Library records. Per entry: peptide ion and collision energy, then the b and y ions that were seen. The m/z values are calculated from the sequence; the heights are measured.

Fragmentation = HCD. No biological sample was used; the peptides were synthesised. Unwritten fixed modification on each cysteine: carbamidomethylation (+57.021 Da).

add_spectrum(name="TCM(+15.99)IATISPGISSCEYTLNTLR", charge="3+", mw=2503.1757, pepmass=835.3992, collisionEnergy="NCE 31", mass=[175.119, 288.203, 389.251, 503.294, 616.378, 717.425, 880.489, 956.478, 1009.531, 1048.480, 1122.056, 1161.564, 1169.562, 1343.626], rel_int=[100, 15, 36, 19, 37, 35, 83, 10, 31, 19, 37, 8, 3, 6], annotation=["y1", "y2", "y3", "y4", "y5", "y6", "y7", "y17++", "y8", "b10", "y20++", "b11", "y9", "y11"])

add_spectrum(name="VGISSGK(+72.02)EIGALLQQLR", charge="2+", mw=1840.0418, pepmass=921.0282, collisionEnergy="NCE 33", mass=[157.097, 175.119, 270.181, 288.203, 357.213, 416.262, 444.245, 501.267, 544.320, 657.404, 701.383, 770.488, 830.425, 841.525, 898.547, 943.509, 1000.531, 1011.631, 1071.568, 1140.674, 1184.652, 1297.736, 1340.790, 1397.811, 1484.843, 1553.853, 1571.875, 1684.959, 1741.981], rel_int=[3, 11, 5, 6, 5, 10, 3, 2, 16, 18, 2, 19, 6, 15, 100, 3, 1, 54, 2, 57, 2, 1, 16, 32, 27, 2, 19, 1, 1], annotation=["b2", "y1", "b3", "y2", "b4", "y3", "b5", "b6", "y4", "y5", "b7", "y6", "b8", "y7", "y8", "b9", "b10", "y9", "b11", "y10", "b12", "b13", "y11", "y12", "y13", "b15", "y14", "y15", "y16"])

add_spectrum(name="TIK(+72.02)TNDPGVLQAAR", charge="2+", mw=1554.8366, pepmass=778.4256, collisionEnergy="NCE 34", mass=[175.119, 215.139, 246.156, 558.336, 630.346, 714.426, 811.478, 1040.548, 1141.596], rel_int=[81, 5, 12, 8, 100, 7, 50, 6, 29], annotation=["y1", "b2", "y2", "y5", "b5", "y7", "y8", "y10", "y11"])

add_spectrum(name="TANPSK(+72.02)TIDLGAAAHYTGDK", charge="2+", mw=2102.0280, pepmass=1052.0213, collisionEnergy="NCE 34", mass=[147.113, 173.092, 287.135, 319.161, 420.209, 583.272, 671.336, 720.331, 791.368, 816.915, 862.405, 908.957, 933.442, 965.979, 990.464, 1103.548, 1218.575, 1331.659, 1432.707, 1632.823, 1816.908], rel_int=[16, 18, 31, 19, 42, 49, 10, 54, 33, 9, 38, 47, 21, 9, 100, 67, 95, 47, 98, 20, 19], annotation=["y1", "b2", "b3", "y3", "y4", "y5", "b6", "y6", "y7", "y15++", "y8", "y17++", "y9", "y18++", "y10", "y11", "y12", "y13", "y14", "y15", "y17"])

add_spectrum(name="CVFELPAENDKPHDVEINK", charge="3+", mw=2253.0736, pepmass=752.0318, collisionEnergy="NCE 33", mass=[147.113, 260.106, 261.156, 359.193, 374.240, 407.175, 503.282, 536.217, 602.351, 649.301, 654.831, 717.378, 719.352, 746.354, 754.871, 803.397, 854.437, 859.939, 924.460, 940.928, 951.489, 997.995, 1054.491, 1079.584, 1194.611, 1308.654, 1437.697, 1508.734, 1605.787], rel_int=[18, 60, 32, 2, 14, 21, 13, 16, 13, 3, 5, 7, 3, 4, 9, 100, 6, 29, 7, 2, 47, 19, 3, 12, 5, 8, 4, 6, 14], annotation=["y1", "b2", "y2", "y6++", "y3", "b3", "y4", "b4", "y5", "b5", "y11++", "y6", "y12++", "b6", "y13++", "y14++", "y7", "y15++", "y16++", "b16++", "y8", "y17++", "b18++", "y9", "y10", "y11", "y12", "y13", "y14"])

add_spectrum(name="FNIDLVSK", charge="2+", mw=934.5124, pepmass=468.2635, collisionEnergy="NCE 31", mass=[147.113, 234.145, 262.119, 333.213, 375.203, 446.297, 490.230, 561.324, 674.408, 788.451], rel_int=[28, 100, 91, 28, 2, 40, 2, 84, 98, 62], annotation=["y1", "y2", "b2", "y3", "b3", "y4", "b4", "y5", "y6", "y7"])

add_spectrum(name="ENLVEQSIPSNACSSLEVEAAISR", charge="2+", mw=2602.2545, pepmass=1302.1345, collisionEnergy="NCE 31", mass=[175.119, 244.093, 262.151, 357.177, 375.235, 446.272, 456.245, 517.309, 585.288, 646.352, 713.346, 745.420, 753.865, 797.380, 800.378, 845.907, 874.463, 913.463, 1074.579, 1097.547, 1161.611, 1237.613, 1321.642, 1392.679, 1506.722, 1593.754, 1690.807, 1890.923, 1957.917], rel_int=[100, 74, 18, 59, 7, 17, 67, 14, 18, 15, 11, 15, 4, 2, 15, 5, 7, 9, 10, 1, 10, 4, 1, 3, 7, 2, 84, 5, 1], annotation=["y1", "b2", "y2", "b3", "y3", "y4", "b4", "y5", "b5", "y6", "b6", "y7", "y14++", "y15++", "b7", "y16++", "y8", "b8", "y10", "b10", "y11", "y23++", "y12", "y13", "y14", "y15", "y16", "y18", "b18"])

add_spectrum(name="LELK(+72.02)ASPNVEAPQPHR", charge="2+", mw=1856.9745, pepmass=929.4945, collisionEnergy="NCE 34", mass=[175.119, 243.134, 312.178, 356.218, 409.231, 556.334, 634.342, 705.379, 834.422, 933.490, 1047.533, 1144.586, 1224.647, 1231.618, 1302.655, 1502.771], rel_int=[50, 40, 4, 7, 20, 6, 24, 25, 23, 7, 7, 100, 6, 68, 60, 17], annotation=["y1", "b2", "y2", "b3", "y3", "b4", "y5", "y6", "y7", "y8", "y9", "y10", "b11", "y11", "y12", "y13"])

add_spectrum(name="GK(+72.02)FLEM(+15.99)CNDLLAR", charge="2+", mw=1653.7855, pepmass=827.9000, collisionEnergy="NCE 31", mass=[175.119, 246.156, 258.145, 351.201, 359.240, 405.213, 472.324, 518.297, 587.351, 647.340, 701.394, 740.844, 861.425, 954.406], rel_int=[17, 21, 100, 3, 9, 52, 14, 6, 8, 1, 6, 5, 2, 2], annotation=["y1", "y2", "b2", "y6++", "y3", "b3", "y4", "b4", "y5", "b5", "y6", "b12++", "y7", "b7"])

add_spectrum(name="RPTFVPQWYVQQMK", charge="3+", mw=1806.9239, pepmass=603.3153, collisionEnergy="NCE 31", mass=[136.075, 147.113, 178.108, 251.642, 254.161, 267.639, 278.153, 301.176, 317.173, 349.703, 355.209, 398.705, 406.212, 413.732, 491.744, 502.277, 506.772, 534.270, 555.774, 588.303, 601.346, 604.300, 633.339, 637.838, 653.834, 698.398, 796.402, 826.457, 831.417, 982.482, 1012.536, 1110.540, 1175.600, 1207.593, 1274.668, 1402.727], rel_int=[28, 10, 1, 1, 1, 1, 6, 4, 2, 6, 3, 2, 11, 3, 1, 36, 4, 18, 1, 2, 100, 10, 36, 1, 1, 1, 44, 51, 1, 32, 9, 3, 2, 4, 1, 1], annotation=["imm. Y", "y1", "b3++", "b4++", "b2", "y4++", "y2", "b5++", "y5++", "b6++", "b3", "y6++", "y3", "b7++", "y7++", "b4", "b8++", "y4", "y8++", "b9++", "b5", "y9++", "y5", "b10++", "y10++", "b6", "y6", "b7", "b13++", "y7", "b8", "y8", "b9", "y9", "b10", "b11"])